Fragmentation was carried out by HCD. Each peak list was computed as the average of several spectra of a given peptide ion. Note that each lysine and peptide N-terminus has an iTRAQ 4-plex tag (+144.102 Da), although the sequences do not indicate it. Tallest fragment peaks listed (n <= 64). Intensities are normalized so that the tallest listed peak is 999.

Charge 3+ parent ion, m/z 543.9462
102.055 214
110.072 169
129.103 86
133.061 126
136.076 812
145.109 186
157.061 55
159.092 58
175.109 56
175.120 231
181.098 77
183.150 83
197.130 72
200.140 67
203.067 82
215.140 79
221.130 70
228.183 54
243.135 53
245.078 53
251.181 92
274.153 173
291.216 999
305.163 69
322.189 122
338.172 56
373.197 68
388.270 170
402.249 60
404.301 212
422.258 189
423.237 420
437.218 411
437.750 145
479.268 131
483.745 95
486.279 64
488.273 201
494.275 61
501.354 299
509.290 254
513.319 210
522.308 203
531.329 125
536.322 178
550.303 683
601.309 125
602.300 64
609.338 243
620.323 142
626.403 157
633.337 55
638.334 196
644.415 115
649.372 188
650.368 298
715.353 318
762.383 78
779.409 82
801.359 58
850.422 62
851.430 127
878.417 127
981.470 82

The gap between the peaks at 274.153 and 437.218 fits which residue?
Here the gap is 163.065, a match for tyrosine (Y) with its residue mass of 163.063.

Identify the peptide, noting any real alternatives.
EYLVSDENITFR
Chance of being right: 99%

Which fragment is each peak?
imm. E = 102.055 | imm. Y = 136.076 | tag ion = 145.109 | y1 = 175.120 | b1 = 274.153 | y2-17 = 305.163 | y2 = 322.189 | y3 = 423.237 | b2 = 437.218 | a3 = 522.308 | y4 = 536.322 | b3 = 550.303 | y5-17 = 633.337 | b4 = 649.372 | y5 = 650.368 | y6-17 = 762.383 | y6 = 779.409 | b6 = 851.430 | y8 = 981.470

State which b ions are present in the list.
b1, b2, b3, b4 and b6.

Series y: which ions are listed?
y1, y2, y3, y4, y5, y6 and y8.

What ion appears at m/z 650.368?
m/z 650.368 corresponds to y5, i.e. the last 5 residues (NITFR), charge 1+.